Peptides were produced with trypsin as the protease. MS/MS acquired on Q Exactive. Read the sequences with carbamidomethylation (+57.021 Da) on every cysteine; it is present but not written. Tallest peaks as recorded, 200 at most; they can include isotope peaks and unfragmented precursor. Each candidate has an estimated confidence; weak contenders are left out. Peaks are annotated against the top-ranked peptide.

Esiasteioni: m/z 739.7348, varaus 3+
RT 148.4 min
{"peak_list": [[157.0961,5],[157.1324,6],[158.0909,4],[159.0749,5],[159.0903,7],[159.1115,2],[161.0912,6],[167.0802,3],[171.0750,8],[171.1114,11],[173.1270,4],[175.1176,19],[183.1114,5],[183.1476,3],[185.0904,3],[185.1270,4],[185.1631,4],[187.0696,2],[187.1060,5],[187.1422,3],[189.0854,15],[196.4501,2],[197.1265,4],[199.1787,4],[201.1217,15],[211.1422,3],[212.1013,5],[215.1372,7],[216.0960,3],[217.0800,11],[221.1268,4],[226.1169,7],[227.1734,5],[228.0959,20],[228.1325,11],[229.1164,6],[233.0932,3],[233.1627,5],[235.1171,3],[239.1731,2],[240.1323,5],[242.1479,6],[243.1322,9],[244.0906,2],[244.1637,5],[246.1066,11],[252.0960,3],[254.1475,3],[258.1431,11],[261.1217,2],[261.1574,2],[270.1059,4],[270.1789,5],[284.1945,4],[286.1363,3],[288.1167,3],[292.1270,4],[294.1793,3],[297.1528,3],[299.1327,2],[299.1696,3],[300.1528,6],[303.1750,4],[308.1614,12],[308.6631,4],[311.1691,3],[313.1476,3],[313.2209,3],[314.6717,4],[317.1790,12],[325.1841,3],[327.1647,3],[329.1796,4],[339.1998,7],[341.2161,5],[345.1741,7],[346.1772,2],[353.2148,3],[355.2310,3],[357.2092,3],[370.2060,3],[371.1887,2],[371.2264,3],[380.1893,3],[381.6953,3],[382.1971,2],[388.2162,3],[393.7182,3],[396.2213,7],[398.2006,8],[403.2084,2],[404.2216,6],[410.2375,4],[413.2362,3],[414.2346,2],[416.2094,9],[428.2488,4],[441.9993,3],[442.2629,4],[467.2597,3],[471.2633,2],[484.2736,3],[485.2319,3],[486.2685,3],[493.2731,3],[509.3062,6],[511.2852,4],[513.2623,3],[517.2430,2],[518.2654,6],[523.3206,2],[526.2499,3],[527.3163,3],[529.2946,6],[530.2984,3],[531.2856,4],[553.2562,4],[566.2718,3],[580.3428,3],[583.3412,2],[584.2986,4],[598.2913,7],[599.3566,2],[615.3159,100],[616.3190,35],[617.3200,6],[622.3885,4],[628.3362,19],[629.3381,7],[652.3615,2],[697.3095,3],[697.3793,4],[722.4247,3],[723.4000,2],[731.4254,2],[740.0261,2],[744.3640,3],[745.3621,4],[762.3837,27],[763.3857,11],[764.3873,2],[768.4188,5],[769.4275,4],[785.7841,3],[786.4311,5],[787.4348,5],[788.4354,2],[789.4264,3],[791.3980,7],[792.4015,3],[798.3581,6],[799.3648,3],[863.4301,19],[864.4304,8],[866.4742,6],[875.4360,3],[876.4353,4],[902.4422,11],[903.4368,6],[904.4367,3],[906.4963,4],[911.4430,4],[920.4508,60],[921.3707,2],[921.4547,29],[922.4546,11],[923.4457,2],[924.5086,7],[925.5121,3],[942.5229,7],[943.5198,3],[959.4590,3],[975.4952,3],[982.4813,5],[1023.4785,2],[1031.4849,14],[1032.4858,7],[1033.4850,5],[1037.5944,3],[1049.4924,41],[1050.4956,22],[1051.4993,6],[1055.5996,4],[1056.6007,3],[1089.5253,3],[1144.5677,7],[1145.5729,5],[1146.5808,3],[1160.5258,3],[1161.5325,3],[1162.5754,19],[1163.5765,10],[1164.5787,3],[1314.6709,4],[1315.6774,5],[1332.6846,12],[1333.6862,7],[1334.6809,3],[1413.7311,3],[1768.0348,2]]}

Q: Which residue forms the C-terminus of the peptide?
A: Arginine, symbol R.

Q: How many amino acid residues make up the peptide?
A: 23 residues long.

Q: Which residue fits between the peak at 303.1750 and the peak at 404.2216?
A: The gap equals 101.0466 and corresponds to threonine (T), which has a residue mass of 101.0477.

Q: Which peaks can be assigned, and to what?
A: 175.12 -> y1, 303.18 -> y3, 404.22 -> y4, 518.27 -> y5, 615.32 -> y6, 308.16 -> y6++, 762.38 -> y7, 381.70 -> y7++, 863.43 -> y8, 920.45 -> y9, 1049.49 -> y10, 1162.58 -> y11, 1332.68 -> y13, 189.09 -> b2, 246.11 -> b3, 345.17 -> b4, 416.21 -> b5, 529.29 -> b6, 786.43 -> b9, 942.52 -> b11, 1055.60 -> b12, 158.09 -> y1-NH3, 598.29 -> y6-NH3, 745.36 -> y7-NH3, 902.44 -> y9-H2O, 1031.48 -> y10-H2O, 1144.57 -> y11-H2O, 1314.67 -> y13-H2O, 1413.73 -> y14-H2O, 171.08 -> b2-H2O, 228.10 -> b3-H2O, 327.16 -> b4-H2O, 398.20 -> b5-H2O, 511.29 -> b6-H2O, 697.38 -> b8-H2O, 768.42 -> b9-H2O, 924.51 -> b11-H2O, 1037.59 -> b12-H2O, 161.09 -> a2, 317.18 -> a4, 388.22 -> a5, 157.10 -> internal GV, 157.13 -> internal AL-CO, 159.07 -> internal TG, 159.11 -> internal SV-CO, 171.11 -> internal VA, 173.13 -> internal LS-CO, 183.11 -> internal LS-H2O, 185.13 -> internal AL, 187.07 -> internal EG, 187.11 -> internal SV, 199.18 -> internal LL-CO, 201.12 -> internal LS, 212.10 -> internal PN, 215.14 -> internal LE-CO, 216.10 -> internal NT, 227.17 -> internal LL, 228.13 -> internal GVA, 240.13 -> internal TGV-H2O, 243.13 -> internal LE, 258.14 -> internal TGV, 270.11 -> internal EGT-H2O, 270.18 -> internal VAV, 284.19 -> internal VAL, 288.12 -> internal EGT, 300.15 -> internal LEG, 313.15 -> internal PNT, 329.18 -> internal TGVA, 341.22 -> internal GVAL, 357.21 -> internal SVAV, 371.23 -> internal VALS, 413.24 -> internal GLLE, 308.66 -> y6++ iso1, 346.18 -> b4 iso1, 382.20 -> y7++ iso1, 530.30 -> b6 iso1, 616.32 -> y6 iso1, 617.32 -> y6 iso2, 763.39 -> y7 iso1, 764.39 -> y7 iso2, 769.43 -> b9-H2O iso1, 787.43 -> b9 iso1, 788.44 -> b9 iso2, 864.43 -> y8 iso1, 921.45 -> y9 iso1, 922.45 -> y9 iso2, 925.51 -> b11-H2O iso1, 943.52 -> b11 iso1, 1032.49 -> y10-H2O iso1, 1033.49 -> y10-H2O iso2, 1050.50 -> y10 iso1, 1051.50 -> y10 iso2, 1056.60 -> b12 iso1, 1145.57 -> y11-H2O iso1, 1146.58 -> y11-H2O iso2, 1163.58 -> y11 iso1, 1164.58 -> y11 iso2, 1315.68 -> y13-H2O iso1, 1333.69 -> y13 iso1, 1334.68 -> y13 iso2

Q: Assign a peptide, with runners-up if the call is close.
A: STGVALSVAVGLLEGTFPNTGAR
Confidence in the match: confident, 99%

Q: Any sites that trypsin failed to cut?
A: None present.